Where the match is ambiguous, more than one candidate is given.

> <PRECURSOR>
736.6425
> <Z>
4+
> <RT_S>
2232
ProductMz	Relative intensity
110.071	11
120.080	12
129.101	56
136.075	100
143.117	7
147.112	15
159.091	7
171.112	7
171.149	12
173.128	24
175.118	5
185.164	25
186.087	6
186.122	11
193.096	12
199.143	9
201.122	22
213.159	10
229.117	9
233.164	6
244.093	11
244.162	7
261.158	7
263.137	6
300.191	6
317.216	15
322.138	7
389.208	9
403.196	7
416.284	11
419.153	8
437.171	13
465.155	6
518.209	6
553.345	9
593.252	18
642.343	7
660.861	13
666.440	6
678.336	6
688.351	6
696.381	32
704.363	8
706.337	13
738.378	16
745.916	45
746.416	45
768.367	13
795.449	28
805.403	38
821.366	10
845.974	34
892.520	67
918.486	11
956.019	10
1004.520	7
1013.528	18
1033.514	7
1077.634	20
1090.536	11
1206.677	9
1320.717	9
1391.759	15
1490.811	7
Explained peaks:
y1	147.112
y3	317.216
y4	416.284
y5	553.345
y8	892.520
y10	1077.634
y11	1206.677
y12	1320.717
y12^2	660.861
y13	1391.759
y13^2	696.381
y14	1490.811
y14^2	745.916
y15^2	795.449
y16^2	845.974
y18^2	956.019
y19^2	1013.528
b2	213.159
b6	642.343
b7	805.403
b8	918.486
b9	1033.514
b10	1090.536
y1-18	129.101
y3-17	300.191
y19-18^2	1004.520
a2	185.164
internal VA-28	143.117
internal VA	171.112
internal VV-28	171.149
internal TV-28	173.128
internal AN	186.087
internal GK	186.122
internal VV	199.143
internal TV	201.122
internal ID	229.117
internal NE	244.093
internal GYT	322.138
internal DEGY	465.155
immonium H	110.071
immonium Y	136.075
y14^2 iso1	746.416
Call: VLKDEGYIDGYTVVANEGKPELHVGLK, 0.99
Modifications: none
Molecular formula: C133H211N33O42
Monoisotopic mass: 2942.5389 Da
Precursor mass error: +0.7 ppm
Explained intensity: 80%
Cleavages seen: 18 of 26
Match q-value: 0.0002
Neutral mass: 2942.541 Da

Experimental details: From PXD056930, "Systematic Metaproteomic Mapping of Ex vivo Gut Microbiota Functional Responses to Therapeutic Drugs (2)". Conditions of this sample: organism: human gut metagenome; material: feces (ex vivo cultured gut microbiota). Enzyme used for proteolysis: trypsin. Recorded with HCD fragmentation (instrument: Orbitrap Exploris 480).